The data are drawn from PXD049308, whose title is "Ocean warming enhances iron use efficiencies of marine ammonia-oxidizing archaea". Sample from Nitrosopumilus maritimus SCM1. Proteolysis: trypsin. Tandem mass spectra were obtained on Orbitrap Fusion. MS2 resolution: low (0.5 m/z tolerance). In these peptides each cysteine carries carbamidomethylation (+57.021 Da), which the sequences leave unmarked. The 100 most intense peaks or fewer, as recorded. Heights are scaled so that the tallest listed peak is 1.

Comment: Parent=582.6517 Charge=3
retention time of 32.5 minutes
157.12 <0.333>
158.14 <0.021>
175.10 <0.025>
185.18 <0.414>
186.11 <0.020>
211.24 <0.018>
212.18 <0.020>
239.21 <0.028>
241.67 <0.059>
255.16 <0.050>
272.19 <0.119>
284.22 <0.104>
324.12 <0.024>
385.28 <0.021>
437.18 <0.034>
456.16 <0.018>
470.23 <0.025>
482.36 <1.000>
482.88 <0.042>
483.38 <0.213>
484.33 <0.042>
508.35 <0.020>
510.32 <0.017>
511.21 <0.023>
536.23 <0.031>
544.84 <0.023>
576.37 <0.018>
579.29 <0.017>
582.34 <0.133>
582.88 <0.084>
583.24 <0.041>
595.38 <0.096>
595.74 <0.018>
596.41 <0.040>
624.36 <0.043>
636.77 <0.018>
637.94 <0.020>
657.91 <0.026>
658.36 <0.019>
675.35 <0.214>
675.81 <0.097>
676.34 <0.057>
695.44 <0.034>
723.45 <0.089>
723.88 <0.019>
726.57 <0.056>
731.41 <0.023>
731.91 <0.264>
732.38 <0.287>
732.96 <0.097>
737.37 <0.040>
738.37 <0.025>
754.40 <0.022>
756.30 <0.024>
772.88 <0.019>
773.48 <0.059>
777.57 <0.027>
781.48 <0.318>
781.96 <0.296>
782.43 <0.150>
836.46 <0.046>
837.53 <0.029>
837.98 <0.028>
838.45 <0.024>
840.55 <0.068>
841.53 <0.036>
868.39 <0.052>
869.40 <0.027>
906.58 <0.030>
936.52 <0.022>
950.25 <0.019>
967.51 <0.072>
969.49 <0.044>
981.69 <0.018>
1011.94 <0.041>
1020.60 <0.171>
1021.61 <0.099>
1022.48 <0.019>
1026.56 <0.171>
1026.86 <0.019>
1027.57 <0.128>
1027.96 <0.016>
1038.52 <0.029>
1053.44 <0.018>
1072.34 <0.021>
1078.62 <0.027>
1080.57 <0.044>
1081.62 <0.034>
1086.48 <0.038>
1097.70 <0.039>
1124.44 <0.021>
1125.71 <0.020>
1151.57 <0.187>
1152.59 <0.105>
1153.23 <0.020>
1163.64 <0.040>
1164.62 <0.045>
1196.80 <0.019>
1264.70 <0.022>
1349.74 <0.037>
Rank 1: ALVIGEHGENMLPLPR
Conf.: 0.99
Modifications: none | Molecular formula: C77H128N22O22S | Theoretical neutral mass: 1744.9294 Da | Precursor error: +2.2 ppm | Share of listed intensity explained: 55% | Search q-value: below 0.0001 | From protein: Malate dehydrogenase (mdh, A9A450) | Neutral mass: 1744.933 Da | Stretches of unproven order: G5-E6
Assignments:
- 157.12: a2 or y1-H2O
- 175.10: y1
- 185.18: b2
- 241.67: y4++
- 255.16: y2-NH3
- 272.19: y2
- 284.22: b3
- 385.28: y3
- 482.36: y4
- 595.38: y5
- 675.35: y12++
- 726.57: y6
- 732.38: y13++
- 781.48: y14++
- 837.98: y15++
- 840.55: y7
- 841.53: y7 isotope
- 906.58: b9
- 969.49: y8
- 1020.60: b10
- 1021.61: b10 isotope
- 1026.56: y9
- 1151.57: b11
- 1152.59: b11 isotope
- 1163.64: y10
- 1264.70: b12
- 1349.74: y12